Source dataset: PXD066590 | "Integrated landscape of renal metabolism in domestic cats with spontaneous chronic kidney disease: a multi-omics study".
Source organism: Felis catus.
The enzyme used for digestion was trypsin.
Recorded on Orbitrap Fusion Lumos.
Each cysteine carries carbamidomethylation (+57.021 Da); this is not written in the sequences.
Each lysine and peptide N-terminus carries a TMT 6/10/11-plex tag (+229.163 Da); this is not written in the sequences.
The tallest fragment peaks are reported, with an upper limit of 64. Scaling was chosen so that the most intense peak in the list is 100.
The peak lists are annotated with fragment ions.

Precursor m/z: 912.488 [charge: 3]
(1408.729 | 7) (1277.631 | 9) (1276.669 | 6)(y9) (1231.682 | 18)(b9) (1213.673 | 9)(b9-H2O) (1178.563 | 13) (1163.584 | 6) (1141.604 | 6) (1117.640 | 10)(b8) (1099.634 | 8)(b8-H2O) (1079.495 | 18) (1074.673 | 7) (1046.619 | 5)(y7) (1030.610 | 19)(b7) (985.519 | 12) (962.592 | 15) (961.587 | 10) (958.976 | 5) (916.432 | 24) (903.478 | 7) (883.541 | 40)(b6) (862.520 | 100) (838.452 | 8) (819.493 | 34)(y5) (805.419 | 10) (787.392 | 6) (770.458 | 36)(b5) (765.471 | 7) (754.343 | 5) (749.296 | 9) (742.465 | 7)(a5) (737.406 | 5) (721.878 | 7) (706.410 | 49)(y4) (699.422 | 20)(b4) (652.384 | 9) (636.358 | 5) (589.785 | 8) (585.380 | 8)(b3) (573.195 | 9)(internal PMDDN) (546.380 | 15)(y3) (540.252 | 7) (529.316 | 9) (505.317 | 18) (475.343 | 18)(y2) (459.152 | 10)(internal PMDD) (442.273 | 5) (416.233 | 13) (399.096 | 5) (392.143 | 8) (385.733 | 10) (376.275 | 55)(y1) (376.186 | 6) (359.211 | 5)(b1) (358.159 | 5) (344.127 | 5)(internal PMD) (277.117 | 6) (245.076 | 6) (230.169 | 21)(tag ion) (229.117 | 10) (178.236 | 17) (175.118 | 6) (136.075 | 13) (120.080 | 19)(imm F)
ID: ELLNALFSNPMDDNLICAVK - firm, 99%
Explained intensity: 48% | Protein match: MIF4G domain-containing protein (PAIP1, A0ABI7ZJK7) | Organism: Felis catus | Neutral mass: 2734.442 Da | Order not fixed by the main ion series: P10-M11, N14-L15